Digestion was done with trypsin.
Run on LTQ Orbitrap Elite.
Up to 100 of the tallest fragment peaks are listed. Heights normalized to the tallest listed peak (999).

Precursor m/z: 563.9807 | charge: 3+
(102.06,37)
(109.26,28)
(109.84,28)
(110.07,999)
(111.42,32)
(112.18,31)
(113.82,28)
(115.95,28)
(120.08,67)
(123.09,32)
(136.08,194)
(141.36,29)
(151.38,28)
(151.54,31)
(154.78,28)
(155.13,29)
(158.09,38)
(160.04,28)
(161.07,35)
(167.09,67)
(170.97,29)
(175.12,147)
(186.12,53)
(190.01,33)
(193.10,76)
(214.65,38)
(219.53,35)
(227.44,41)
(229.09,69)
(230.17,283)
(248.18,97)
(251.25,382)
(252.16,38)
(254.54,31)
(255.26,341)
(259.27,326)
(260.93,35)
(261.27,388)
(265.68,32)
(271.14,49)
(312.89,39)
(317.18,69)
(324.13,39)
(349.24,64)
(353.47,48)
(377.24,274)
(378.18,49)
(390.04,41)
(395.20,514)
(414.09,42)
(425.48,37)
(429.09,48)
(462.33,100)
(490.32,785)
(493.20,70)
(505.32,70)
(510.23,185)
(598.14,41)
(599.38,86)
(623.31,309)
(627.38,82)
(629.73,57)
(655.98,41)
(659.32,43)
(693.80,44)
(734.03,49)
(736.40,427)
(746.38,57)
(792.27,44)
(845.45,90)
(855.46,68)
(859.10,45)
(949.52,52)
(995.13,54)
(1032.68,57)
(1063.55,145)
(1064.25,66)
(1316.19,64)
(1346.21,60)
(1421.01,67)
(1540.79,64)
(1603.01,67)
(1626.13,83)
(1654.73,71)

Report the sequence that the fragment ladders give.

For precursor m/z 563.9807 and charge 3+: neutral mass 1688.920 Da.

y series, read from the C-terminus, beginning at water plus a proton (19.018):
y1 175.12: +156.10 = R
y3 395.20: +220.08 = a gap consistent with G + Y
y4 510.23: +115.03 = D
y5 623.31: +113.08 = L/I
y6 736.40: +113.09 = L/I
y8 949.52: +213.12 = a gap consistent with G + R, or N + V
y ion 1063.55: +114.03 = maybe N, or G + G
Between the last y ion and the whole peptide (MH+): 626.38 = a gap (residues unknown)

b-ion ladder, read starting at the N-terminus, from a single proton (1.007):
b1 377.24: +376.23 = F with the terminal +229.16
b2 490.32: +113.08 = L/I
b3 627.38: +137.06 = H
b ion 855.46: +228.08 = a gap consistent with M + P, or N + N

From b 855.46, y 949.52 and the neutral mass: 114.05 = N
From b 855.46, y 736.40 and the neutral mass: 99.07 = V

The steps fix (+229.16)-FLH(114.03 Da)NVLLD(220.08 Da)R, where a mass stands for residues that they leave open. Mass does not tell L from I, so L stands for either.

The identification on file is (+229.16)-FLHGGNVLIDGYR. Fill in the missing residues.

114.03 Da is GG, whose residues add up to 114.043.
220.08 Da is GY, whose residues add up to 220.085.
Calculated mass 1688.920 Da; observed 1688.920 Da.

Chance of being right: 99%
Marked peaks: immonium H = 110.07, immonium F = 120.08, immonium Y = 136.08, y1-NH3 = 158.09, y1 = 175.12, int GGN = 229.09, tag ion = 230.17, int GNV = 271.14, a1 = 349.24, b1 = 377.24, y3-NH3 = 378.18, y3 = 395.20, a2 = 462.33, b2 = 490.32, y4-NH3 = 493.20, y4 = 510.23, a3 = 599.38, y5 = 623.31, b3 = 627.38, y6 = 736.40, b6 = 855.46, y8 = 949.52, y10 = 1063.55